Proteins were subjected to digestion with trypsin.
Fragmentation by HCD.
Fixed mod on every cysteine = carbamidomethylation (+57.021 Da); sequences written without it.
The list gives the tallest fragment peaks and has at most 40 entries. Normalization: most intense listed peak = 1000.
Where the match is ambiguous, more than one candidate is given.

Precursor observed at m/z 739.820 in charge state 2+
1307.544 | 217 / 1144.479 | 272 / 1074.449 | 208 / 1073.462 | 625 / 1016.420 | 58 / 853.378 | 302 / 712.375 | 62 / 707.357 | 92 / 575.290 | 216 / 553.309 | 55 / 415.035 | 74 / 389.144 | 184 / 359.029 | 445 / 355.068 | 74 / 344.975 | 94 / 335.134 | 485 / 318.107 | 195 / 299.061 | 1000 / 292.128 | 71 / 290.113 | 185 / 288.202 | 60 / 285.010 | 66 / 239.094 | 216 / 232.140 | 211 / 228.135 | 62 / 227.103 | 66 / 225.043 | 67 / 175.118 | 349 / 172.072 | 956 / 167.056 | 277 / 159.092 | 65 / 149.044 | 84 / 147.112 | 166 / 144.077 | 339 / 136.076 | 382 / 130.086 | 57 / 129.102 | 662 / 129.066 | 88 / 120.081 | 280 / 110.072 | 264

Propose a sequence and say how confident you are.
[Carbamyl]-QYAGYDYSQQGR
Reliability: 0.99
Other possibilities: nothing close

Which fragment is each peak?
129.066  internal AG
136.076  immonium Y
144.077  a1
172.072  b1
175.118  y1
232.140  y2
292.128  internal YAG
318.107  b2-NH3
335.134  b2
389.144  b3-NH3
575.290  y5
853.378  y7
1073.462  y9